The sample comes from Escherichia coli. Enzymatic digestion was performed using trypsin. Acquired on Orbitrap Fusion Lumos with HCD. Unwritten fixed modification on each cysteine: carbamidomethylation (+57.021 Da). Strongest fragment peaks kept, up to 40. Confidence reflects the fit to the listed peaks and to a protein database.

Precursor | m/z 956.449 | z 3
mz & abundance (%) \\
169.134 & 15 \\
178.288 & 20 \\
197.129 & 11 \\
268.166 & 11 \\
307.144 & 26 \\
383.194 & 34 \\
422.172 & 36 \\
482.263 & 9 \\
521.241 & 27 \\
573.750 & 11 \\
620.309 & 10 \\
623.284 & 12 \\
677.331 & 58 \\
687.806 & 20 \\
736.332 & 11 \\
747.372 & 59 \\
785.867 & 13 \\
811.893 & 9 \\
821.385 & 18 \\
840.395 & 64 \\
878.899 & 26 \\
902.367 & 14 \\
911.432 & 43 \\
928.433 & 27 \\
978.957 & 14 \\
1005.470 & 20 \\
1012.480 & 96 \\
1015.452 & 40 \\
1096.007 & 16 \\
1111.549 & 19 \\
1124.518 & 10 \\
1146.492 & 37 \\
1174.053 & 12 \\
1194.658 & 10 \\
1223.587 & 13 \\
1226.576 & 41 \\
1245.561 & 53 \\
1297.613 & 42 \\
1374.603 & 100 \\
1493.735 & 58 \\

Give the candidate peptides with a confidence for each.
1. FDETGHSQIMVEPVADVTAYGVVDCK, 99%

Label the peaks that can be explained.
| m/z | ion |
|---|---|
| 169.134 | int(PV-CO) |
| 197.129 | int(PV) |
| 268.166 | int(PVA) |
| 307.144 | y2 |
| 383.194 | int(PVAD) |
| 422.172 | y3 |
| 482.263 | int(PVADV) |
| 521.241 | y4 |
| 573.750 | b10++ |
| 620.309 | y5 |
| 623.284 | b11++ |
| 677.331 | y6 |
| 687.806 | b12++ |
| 736.332 | b13++ |
| 747.372 | y14++ |
| 785.867 | b14++ |
| 811.893 | y15++ |
| 821.385 | b15++ |
| 840.395 | y7 |
| 878.899 | b16++ |
| 902.367 | b8 |
| 911.432 | y8 |
| 928.433 | b17++ |
| 978.957 | b18++ |
| 1005.470 | b19-H2O++ |
| 1012.480 | y9 |
| 1015.452 | b9 |
| 1096.007 | b20++ |
| 1111.549 | y10 |
| 1124.518 | b21++ |
| 1146.492 | b10 |
| 1174.053 | b22++ |
| 1223.587 | b23++ |
| 1226.576 | y11 |
| 1245.561 | b11 |
| 1297.613 | y12 |
| 1374.603 | b12 |
| 1493.735 | y14 |

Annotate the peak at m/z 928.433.
m/z 928.433 = b17++; the first 17 residues (FDETGHSQIMVEPVADV), charge 2+.

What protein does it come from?
UTP--glucose-1-phosphate uridylyltransferase (galU, P0AEP5), residues 159 to 184.